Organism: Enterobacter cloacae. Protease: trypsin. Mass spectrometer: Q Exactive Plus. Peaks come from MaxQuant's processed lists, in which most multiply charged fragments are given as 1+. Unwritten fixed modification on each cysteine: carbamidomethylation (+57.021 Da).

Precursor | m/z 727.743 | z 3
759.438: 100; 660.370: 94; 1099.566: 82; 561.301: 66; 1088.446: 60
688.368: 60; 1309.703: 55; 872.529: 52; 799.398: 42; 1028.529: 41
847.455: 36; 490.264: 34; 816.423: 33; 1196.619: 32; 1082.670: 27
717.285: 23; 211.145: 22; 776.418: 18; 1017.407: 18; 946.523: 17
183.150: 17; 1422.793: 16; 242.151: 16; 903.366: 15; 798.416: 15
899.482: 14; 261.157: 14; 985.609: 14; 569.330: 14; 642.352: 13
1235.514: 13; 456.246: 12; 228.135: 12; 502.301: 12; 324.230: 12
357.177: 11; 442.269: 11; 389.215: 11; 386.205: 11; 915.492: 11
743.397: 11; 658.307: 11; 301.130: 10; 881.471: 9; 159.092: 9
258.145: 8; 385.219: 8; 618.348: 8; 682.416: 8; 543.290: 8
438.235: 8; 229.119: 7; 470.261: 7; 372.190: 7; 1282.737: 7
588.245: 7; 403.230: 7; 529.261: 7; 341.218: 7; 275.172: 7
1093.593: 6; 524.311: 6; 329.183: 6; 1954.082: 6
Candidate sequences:
* GAVETAEKLEAPLIVVATQGGK (confidence 99%)
PTMs: none | Chemical formula: C96H165N25O32 | Calculated monoisotopic mass: 2180.2052 Da | Bond coverage: 15 of 21 | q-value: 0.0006 | Measured neutral mass: 2180.207 Da | Order taken from the database: G1-V3, T5-A6, K8-L9, G20-K22
What each peak is: internal PL-CO = 183.150, internal PL = 211.145, b_3 = 228.135, internal VE = 229.119, internal EK = 258.145, y_3 = 261.157, internal PLI = 324.230, a_4 = 329.183, b_4 = 357.177, y_4-NH3 = 372.190, y_4 = 389.215, internal AEKL = 442.269, y_5 = 490.264, b_6 = 529.261, y_6-H2O = 543.290, y_6 = 561.301, y_7-H2O = 642.352, b_7 = 658.307, y_7 = 660.370, y_8 = 759.438, y_9 = 872.529, b_9-H2O = 881.471, b_9 = 899.482, y_10 = 985.609, b_10 = 1028.529, y_11 = 1082.670, b_11 = 1099.566, b_12 = 1196.619, y_13 = 1282.737, b_13 = 1309.703, b_14 = 1422.793, y_19 = 1954.082